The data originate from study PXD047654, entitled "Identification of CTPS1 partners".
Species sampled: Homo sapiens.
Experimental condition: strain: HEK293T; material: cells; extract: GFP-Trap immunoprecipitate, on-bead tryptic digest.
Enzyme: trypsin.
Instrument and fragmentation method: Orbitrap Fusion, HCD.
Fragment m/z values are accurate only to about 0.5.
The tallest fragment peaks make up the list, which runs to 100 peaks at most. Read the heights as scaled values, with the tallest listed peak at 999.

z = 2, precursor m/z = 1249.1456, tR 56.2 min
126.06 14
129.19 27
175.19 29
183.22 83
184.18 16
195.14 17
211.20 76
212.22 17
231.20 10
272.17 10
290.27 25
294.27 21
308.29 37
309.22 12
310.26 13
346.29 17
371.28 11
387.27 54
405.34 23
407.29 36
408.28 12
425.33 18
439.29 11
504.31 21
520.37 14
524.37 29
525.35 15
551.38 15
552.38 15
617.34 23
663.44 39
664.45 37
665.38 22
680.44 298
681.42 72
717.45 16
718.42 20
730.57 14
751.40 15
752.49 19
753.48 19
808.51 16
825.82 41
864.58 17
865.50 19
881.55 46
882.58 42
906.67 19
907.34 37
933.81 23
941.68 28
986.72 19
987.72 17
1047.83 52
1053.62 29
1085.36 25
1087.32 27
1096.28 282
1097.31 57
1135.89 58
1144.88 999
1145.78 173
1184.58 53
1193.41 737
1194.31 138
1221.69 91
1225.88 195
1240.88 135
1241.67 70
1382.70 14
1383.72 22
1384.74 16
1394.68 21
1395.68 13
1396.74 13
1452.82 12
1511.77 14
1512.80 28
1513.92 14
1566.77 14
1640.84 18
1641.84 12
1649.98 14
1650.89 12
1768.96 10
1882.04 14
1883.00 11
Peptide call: LPPPPDIKKEISEGDEVEVYSR [highly likely]
Precursor mass error: +0.7 ppm; Bond coverage: 8 of 21; Observed mass: 2496.277 Da; Residues the ladder does not order: L1-P2, P5-D6, I7-E13, G14-D15, E16-E18, V19-S21
Peak annotations:
y1: 175.19
a2: 183.22
b2: 211.20
b3-18: 290.27
b3: 308.29
b4-18: 387.27
b4: 405.34
y3-18: 407.29
y4: 524.37
b6: 617.34
y7: 881.55
y9: 1053.62